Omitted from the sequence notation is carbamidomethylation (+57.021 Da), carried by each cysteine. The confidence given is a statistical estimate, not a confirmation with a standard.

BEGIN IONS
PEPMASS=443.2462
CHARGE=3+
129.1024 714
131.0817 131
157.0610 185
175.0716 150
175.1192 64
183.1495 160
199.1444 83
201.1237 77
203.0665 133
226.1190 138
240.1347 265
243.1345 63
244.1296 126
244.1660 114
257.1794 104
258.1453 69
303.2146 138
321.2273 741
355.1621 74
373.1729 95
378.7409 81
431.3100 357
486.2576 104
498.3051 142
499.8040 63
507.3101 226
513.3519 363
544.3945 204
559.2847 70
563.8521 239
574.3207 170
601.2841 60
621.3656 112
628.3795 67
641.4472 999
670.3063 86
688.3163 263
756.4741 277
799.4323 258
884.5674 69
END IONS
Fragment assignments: -
Rank 1: unidentified

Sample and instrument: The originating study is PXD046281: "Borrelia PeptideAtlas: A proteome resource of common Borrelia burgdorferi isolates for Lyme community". Source species: Borreliella burgdorferi.